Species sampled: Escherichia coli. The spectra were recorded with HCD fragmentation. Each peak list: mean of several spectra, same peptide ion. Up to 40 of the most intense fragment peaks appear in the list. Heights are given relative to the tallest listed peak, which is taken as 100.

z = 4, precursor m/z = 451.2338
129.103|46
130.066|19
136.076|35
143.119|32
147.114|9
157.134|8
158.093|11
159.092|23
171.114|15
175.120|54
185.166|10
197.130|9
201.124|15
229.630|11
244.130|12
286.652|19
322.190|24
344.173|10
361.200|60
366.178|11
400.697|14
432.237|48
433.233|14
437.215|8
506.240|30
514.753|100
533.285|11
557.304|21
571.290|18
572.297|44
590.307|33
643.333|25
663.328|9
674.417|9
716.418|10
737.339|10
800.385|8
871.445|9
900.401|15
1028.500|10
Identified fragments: y1 +R = 175.120, y2 +W = 361.200, y3 +A = 432.237, y4 +T = 533.285, y5 +G = 590.307, b5 = 663.328, b6 +H = 800.385, b6^2 = 400.697, b8 +LD = 1028.500, b8^2 = 514.753, b9^2 +I = 571.290, y1-NH3 = 158.093, y2-NH3 = 344.173, y5-H2O = 572.297, y5-H2O^2 = 286.652, y6-H2O = 643.333, y8-H2O = 871.445, b8-NH3^2 = 506.240, int. AHL = 322.190, int. HLD = 366.178, int. AHLD = 437.215, Y immonium = 136.076, W immonium = 159.092, y3 isotope = 433.233
Proposed sequence: KYNWAHLDIAGTAWR (almost certain)
Mods: none
Calculated mass: 1800.9060 Da
Matched intensity: 71%
Cleavages seen: 9 of 14
From protein: Cytosol aminopeptidase (pepA, P68767)
Protein positions: 460-474
Protein's organism: Escherichia coli
Order not shown by the fragments: K1-A5, L7-D8